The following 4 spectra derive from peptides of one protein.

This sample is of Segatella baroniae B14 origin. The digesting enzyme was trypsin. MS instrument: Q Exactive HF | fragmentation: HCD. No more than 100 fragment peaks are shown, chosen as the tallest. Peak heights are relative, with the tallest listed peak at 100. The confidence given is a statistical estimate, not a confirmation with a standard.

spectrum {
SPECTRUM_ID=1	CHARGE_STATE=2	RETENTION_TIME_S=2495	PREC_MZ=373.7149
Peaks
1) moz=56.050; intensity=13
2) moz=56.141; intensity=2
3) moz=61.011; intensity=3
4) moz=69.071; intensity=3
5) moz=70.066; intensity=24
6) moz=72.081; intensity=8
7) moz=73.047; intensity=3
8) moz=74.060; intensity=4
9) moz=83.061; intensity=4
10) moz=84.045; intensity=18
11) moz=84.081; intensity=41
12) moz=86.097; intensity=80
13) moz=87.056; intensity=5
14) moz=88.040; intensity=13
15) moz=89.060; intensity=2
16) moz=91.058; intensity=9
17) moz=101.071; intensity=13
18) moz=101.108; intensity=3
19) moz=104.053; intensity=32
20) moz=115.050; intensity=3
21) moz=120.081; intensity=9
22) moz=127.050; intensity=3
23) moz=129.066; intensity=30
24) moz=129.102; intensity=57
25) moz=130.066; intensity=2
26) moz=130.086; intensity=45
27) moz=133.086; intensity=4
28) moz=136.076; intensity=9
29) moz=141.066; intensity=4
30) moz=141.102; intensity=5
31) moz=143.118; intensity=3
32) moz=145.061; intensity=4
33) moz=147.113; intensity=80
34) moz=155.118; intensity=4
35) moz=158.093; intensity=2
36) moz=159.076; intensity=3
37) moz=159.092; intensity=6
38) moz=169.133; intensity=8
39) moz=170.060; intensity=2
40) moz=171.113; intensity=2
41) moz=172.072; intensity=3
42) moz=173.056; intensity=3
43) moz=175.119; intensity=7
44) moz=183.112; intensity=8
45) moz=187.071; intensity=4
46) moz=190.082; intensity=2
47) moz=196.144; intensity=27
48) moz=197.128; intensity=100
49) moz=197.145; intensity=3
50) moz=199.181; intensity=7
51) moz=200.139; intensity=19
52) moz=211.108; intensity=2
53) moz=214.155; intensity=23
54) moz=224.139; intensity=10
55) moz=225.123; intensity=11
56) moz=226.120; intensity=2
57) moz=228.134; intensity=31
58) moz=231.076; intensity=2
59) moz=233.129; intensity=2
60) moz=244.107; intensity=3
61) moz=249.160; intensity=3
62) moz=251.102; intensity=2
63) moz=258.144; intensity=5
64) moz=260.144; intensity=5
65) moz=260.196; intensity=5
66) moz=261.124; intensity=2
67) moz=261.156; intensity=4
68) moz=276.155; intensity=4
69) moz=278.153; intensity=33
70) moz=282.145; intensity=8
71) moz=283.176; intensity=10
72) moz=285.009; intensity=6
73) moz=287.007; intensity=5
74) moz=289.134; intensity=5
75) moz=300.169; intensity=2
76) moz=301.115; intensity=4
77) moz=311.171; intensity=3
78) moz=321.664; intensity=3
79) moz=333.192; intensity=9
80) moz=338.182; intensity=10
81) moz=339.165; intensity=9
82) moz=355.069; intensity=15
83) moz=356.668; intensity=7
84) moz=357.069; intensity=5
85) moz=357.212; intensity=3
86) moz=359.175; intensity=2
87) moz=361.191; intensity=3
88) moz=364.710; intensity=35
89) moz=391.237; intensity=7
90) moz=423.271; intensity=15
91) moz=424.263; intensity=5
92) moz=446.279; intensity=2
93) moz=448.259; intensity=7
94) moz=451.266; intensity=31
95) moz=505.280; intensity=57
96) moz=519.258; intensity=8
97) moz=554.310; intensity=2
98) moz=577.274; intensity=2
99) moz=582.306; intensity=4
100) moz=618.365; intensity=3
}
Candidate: QIGGLMK
Probability correct: 99%
Marked peaks: y1 (147.113), y2 (278.153), y3 (391.237), y4 (448.259), y5 (505.280), y6 (618.365), y1-H2O (129.102), y1-NH3 (130.086), y2-H2O (260.144), y2-NH3 (261.124), b2-H2O (224.139), b2-NH3 (225.123), b3-NH3 (282.145), b4-H2O (338.182), b4-NH3 (339.165), b5-H2O (451.266), b6-H2O (582.306), a1 (101.071), a2 (214.155), p-H2O²⁺ (364.710), GG-CO internal (87.056), GG internal (115.050), IG-CO internal (143.118), IG internal (171.113), IGG internal (228.134), GGLM internal (359.175), immonium Q-NH3 (84.045), immonium K-NH3 (84.081), immonium L/I (86.097), immonium K (101.108), immonium M (104.053)

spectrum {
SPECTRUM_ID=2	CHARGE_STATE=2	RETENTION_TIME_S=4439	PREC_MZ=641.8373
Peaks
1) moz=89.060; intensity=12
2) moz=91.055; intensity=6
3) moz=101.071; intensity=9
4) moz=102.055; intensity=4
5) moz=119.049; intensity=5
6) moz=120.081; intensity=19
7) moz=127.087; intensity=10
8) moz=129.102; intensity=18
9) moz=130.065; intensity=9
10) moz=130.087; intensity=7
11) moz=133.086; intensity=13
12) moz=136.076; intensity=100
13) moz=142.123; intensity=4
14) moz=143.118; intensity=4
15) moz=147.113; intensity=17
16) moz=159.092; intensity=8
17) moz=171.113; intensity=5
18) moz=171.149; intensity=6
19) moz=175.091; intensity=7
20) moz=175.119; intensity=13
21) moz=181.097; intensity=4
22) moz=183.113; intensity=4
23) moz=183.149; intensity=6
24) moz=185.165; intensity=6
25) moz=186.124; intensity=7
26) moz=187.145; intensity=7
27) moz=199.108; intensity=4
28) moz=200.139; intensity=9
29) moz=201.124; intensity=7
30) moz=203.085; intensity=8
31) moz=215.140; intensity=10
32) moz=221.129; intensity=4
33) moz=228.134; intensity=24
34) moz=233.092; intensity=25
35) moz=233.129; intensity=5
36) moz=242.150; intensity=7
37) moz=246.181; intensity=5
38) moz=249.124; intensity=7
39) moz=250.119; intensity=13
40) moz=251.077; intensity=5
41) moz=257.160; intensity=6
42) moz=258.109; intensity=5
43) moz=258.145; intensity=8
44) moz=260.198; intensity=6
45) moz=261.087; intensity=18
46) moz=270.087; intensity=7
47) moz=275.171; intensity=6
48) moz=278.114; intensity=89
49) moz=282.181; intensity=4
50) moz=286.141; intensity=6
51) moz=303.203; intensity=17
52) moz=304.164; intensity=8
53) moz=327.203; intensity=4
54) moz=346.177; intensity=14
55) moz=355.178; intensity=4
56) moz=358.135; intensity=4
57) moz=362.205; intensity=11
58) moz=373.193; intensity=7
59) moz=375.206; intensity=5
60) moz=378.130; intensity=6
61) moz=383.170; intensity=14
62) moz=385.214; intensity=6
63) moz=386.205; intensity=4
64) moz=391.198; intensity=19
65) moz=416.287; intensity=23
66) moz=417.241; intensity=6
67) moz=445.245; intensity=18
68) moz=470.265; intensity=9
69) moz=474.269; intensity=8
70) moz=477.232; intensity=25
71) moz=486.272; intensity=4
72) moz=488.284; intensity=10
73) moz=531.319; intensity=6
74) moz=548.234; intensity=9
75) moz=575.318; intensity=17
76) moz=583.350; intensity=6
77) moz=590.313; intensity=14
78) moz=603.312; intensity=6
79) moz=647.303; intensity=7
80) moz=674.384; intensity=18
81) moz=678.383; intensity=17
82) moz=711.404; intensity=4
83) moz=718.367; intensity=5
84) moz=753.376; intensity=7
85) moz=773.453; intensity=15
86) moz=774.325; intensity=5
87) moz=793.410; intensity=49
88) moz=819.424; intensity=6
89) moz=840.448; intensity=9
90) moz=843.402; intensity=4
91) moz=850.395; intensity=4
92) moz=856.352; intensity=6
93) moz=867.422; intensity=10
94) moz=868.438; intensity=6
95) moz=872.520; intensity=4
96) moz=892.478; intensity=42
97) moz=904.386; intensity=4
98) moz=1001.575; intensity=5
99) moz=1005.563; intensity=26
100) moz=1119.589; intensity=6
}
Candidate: YNLVDFDLGVK
Probability correct: 99%
Marked peaks: y1 (147.113), y2 (246.181), y3 (303.203), y4 (416.287), y5 (531.319), y6 (678.383), y7 (793.410), y8 (892.478), y9 (1005.563), b2 (278.114), b3 (391.198), y1-H2O (129.102), y1-NH3 (130.087), b2-NH3 (261.087), a2 (250.119), LG-CO internal (143.118), LG internal (171.113), NL-CO internal (200.139), NL internal (228.134), DLG internal (286.141), NLV internal (327.203), DFD internal (378.130), immonium F (120.081), immonium Y (136.076)
Probable second peptide in the scan: LTPTSLALQEVVVTAQQK, 3+, precursor 642.70. Ions: b2 (215.140), y2 (275.171), y4 (474.269), y5 (575.318), y6 (674.384), y7 (773.453), y8 (872.520)

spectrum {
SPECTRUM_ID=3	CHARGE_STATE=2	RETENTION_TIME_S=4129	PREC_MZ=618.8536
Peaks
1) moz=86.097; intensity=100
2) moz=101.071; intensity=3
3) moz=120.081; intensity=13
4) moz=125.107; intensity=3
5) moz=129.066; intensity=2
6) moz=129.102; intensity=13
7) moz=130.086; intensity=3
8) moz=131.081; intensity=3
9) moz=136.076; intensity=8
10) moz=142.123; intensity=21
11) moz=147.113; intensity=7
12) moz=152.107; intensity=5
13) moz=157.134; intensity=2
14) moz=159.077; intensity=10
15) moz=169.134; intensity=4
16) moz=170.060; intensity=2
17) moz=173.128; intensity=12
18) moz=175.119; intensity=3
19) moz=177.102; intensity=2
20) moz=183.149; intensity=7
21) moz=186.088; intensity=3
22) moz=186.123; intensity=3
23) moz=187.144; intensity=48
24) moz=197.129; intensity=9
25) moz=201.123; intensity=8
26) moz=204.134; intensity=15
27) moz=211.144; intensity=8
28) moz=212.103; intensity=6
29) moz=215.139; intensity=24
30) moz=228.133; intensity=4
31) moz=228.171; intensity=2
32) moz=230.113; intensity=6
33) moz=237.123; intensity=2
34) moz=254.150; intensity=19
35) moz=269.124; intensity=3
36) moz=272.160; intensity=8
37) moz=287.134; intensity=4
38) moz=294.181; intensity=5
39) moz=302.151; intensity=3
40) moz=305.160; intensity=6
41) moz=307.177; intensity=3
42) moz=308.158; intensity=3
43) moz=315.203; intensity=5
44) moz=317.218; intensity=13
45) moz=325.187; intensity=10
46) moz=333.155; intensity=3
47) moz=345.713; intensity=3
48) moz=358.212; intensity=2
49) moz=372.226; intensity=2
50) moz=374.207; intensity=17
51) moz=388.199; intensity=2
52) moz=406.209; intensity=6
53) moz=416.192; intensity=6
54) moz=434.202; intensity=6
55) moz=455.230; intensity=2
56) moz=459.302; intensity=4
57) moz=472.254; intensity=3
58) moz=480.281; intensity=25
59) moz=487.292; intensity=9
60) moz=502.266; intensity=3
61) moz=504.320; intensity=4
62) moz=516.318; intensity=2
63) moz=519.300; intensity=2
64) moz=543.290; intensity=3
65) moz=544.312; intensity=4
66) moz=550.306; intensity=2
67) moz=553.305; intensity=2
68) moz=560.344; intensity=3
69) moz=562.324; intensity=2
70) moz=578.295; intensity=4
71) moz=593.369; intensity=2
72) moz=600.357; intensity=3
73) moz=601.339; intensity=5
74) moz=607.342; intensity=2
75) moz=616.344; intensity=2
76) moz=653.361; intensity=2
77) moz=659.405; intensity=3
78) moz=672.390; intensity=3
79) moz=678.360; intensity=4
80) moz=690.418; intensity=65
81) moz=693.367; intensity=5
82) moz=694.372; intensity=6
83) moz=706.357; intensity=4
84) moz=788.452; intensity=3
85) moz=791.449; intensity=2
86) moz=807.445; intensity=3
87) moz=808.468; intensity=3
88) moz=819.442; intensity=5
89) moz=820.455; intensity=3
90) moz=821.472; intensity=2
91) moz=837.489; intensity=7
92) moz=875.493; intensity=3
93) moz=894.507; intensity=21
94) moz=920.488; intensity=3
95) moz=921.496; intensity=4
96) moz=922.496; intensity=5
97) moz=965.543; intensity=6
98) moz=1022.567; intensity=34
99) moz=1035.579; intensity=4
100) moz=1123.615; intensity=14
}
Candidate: ITGAGFPIYLGK
Probability correct: 99%
Marked peaks: y1 (147.113), y2 (204.134), y3 (317.218), y4 (480.281), y5 (593.369), y6 (690.418), y6²⁺ (345.713), y7 (837.489), y8 (894.507), y9 (965.543), y10 (1022.567), y11 (1123.615), b2 (215.139), b3 (272.160), b9 (920.488), y1-H2O (129.102), y1-NH3 (130.086), y2-H2O (186.123), y7-NH3 (820.455), y11-H2O²⁺ (553.305), b2-H2O (197.129), b3-H2O (254.150), b4-H2O (325.187), a2 (187.144), GA-CO internal (101.071), GA internal (129.066), TG-CO internal (131.081), TG internal (159.077), PI-CO internal (183.149), GAG internal (186.088), PI internal (211.144), TGA-H2O internal (212.103), TGA internal (230.113), TGAG internal (287.134), GFP internal (302.151), GAGF internal (333.155), FPI internal (358.212), PIY internal (374.207), PIYL internal (487.292), PIYLG internal (544.312), immonium L/I (86.097), immonium F (120.081), immonium Y (136.076)

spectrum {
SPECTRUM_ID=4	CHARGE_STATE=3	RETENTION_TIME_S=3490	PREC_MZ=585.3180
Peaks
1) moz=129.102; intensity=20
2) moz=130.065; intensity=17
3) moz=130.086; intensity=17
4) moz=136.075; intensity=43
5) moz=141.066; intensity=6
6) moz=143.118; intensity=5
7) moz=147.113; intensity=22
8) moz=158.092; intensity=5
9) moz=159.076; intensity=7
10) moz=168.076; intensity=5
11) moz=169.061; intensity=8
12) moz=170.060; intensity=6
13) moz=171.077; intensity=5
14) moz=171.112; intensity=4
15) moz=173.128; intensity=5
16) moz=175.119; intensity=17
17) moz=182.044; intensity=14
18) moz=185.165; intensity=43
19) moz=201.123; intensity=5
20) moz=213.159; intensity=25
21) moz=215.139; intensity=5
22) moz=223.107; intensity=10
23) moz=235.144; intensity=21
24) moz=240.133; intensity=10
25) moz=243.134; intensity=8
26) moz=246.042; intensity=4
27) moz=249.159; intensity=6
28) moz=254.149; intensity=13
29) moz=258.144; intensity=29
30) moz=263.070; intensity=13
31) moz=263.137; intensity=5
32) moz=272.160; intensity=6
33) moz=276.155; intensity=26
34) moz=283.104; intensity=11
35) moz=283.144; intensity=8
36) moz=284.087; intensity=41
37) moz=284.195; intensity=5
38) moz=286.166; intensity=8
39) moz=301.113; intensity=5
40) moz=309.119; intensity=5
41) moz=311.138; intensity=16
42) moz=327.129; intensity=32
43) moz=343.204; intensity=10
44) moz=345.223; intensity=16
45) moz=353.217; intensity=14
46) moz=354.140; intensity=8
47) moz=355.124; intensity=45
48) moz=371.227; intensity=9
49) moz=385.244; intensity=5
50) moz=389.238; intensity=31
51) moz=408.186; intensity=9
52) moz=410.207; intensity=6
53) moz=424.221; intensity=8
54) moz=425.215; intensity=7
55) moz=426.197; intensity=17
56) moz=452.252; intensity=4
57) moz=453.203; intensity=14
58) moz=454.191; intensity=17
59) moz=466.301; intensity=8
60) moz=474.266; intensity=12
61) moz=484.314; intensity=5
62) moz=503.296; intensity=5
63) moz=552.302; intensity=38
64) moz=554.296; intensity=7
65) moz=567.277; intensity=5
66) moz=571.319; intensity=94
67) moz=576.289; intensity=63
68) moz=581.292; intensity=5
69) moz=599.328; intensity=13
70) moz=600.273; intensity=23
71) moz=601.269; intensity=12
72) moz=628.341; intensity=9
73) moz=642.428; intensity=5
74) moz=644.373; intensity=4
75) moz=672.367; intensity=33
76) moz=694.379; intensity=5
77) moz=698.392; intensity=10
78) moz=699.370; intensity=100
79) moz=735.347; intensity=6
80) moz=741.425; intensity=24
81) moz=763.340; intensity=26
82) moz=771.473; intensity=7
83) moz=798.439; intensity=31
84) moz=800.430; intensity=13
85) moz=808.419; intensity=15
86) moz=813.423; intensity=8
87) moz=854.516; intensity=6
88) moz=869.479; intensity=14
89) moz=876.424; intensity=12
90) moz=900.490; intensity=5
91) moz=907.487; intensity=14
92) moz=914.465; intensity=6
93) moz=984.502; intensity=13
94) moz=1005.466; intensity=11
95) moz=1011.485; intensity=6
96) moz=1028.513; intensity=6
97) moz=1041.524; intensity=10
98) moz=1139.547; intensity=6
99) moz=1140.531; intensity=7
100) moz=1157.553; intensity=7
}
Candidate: IVASIIENNQTPEGIR
Probability correct: 99%
Marked peaks: y1 (175.119), y3 (345.223), y4 (474.266), y5 (571.319), y5²⁺ (286.166), y6 (672.367), y7 (800.430), y8 (914.465), y9 (1028.513), y10 (1157.553), b2 (213.159), b3 (284.195), b4 (371.227), b5 (484.314), y1-NH3 (158.092), y5-NH3 (554.296), y9-NH3 (1011.485), y10-H2O (1139.547), y10-NH3 (1140.531), b4-H2O (353.217), b5-H2O (466.301), a2 (185.165), VAS-H2O internal (240.133), ASI-H2O internal (254.149), VAS internal (258.144), ASI internal (272.160), ASII internal (385.244)
Probable second peptide in the scan: QGDAVFYLEK, 2+, precursor 585.30. Ions: y1 (147.113), y2 (276.155), b3 (301.113), y3 (389.238), y4 (552.302), y5 (699.370), y6 (798.439), y7 (869.479), y8 (984.502), y9 (1041.524)

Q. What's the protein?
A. Serine--tRNA ligase (serS, D8DYJ2).

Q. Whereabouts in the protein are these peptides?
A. QIGGLMK (60-66), YNLVDFDLGVK (151-161), ITGAGFPIYLGK (162-173), IVASIIENNQTPEGIR (395-410).

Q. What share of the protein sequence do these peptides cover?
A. Coverage 11% (46/430 residues).